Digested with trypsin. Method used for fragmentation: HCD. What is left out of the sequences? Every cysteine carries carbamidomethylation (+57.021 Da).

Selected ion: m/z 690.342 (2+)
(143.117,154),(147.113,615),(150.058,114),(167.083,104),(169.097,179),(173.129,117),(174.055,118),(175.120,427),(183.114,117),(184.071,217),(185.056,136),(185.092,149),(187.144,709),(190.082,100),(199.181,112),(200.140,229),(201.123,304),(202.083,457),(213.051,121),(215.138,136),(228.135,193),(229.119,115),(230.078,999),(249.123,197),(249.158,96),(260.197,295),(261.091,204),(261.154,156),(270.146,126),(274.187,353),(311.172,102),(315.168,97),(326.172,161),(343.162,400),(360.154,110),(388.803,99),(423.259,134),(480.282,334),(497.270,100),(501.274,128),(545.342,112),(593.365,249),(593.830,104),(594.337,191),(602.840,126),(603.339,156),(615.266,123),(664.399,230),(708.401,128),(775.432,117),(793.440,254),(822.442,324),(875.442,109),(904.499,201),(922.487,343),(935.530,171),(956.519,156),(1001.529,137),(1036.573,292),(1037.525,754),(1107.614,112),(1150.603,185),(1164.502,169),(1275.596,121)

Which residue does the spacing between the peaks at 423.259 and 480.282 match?
For a gap of 57.023, the match is glycine (G), with residue mass 57.021.

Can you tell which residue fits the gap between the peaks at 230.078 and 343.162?
The gap comes to 113.084. The residue that fits is leucine or isoleucine (L/I), residue mass 113.084.

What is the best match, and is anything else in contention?
NDLDEEALGYIK 0.99

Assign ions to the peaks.
147.113 is y1; 260.197 is y2; 423.259 is y3; 480.282 is y4; 593.365 is y5; 664.399 is y6; 793.440 is y7; 922.487 is y8; 1037.525 is y9; 1150.603 is y10; 230.078 is b2; 343.162 is b3; 775.432 is y7-18; 213.051 is b2-17; 202.083 is a2; 315.168 is a3; 201.123 is int(DL-28); 229.119 is int(DL)

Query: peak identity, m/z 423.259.
m/z 423.259 corresponds to y3, i.e. the last 3 residues (YIK), charge 1+.